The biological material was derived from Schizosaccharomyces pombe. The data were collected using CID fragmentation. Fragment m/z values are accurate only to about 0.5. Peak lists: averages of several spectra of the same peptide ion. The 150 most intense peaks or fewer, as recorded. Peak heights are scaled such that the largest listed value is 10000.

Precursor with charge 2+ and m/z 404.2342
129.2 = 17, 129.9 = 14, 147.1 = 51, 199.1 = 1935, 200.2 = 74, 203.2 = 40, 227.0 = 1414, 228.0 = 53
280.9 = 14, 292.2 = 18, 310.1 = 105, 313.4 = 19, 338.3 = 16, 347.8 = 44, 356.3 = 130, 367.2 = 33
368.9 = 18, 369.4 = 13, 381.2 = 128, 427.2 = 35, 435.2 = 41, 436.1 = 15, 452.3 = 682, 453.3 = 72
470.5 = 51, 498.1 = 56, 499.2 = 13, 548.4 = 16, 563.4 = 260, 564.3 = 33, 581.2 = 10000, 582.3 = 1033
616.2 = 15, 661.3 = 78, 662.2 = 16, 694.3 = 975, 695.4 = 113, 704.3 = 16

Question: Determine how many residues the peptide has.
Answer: It contains 7 residues.

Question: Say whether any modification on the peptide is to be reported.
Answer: No, nothing to report.

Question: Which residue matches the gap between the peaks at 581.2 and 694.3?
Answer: The match is leucine or isoleucine (L/I): gap 113.1, residue mass 113.1.

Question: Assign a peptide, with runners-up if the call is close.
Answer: IIEAAYK
Certainty: 0.99

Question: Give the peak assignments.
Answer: 199.1 [a2+], 227.0 [b2+ or y4++], 452.3 [y4+], 453.3 [y4+ isotope], 563.4 [y5-H2O+], 564.3 [y5-H2O+ isotope], 581.2 [y5+], 582.3 [y5+ isotope], 694.3 [y6+], 695.4 [y6+ isotope]

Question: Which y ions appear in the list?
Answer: y4, y5 and y6.

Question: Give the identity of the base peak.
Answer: The peak at m/z 581.2 belongs to y5+, i.e. the last 5 residues (EAAYK), charge 1+.

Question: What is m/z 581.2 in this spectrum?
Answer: The peak at m/z 581.2 is assigned to y5+, which represents the last 5 residues (EAAYK), charge 1+.